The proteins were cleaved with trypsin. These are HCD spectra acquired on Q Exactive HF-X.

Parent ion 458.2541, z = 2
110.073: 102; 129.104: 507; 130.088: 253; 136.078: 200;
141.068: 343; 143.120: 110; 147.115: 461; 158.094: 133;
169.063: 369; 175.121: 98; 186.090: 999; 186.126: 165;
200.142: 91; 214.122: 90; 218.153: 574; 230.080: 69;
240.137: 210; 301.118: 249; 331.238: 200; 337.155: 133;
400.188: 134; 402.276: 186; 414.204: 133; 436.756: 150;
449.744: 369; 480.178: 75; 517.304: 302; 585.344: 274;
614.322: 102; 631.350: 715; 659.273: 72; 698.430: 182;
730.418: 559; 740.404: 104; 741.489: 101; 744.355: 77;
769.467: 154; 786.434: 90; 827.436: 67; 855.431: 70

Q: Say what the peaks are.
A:
147.12	y1
218.15	y2
331.24	y3
402.28	y4
517.30	y5
631.35	y6
730.42	y7
186.09	b2
129.10	y1-H2O
130.09	y1-NH3
200.14	y2-H2O
614.32	y6-NH3
827.44	y8-NH3
169.06	b2-NH3
158.09	a2
449.74	prec-NH3^2
186.13	internal NV-CO
214.12	internal NV
230.08	internal ND
301.12	internal NDA
400.19	internal VNDA
414.20	internal NDAI

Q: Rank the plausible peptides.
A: ANVNDAIAK (99%)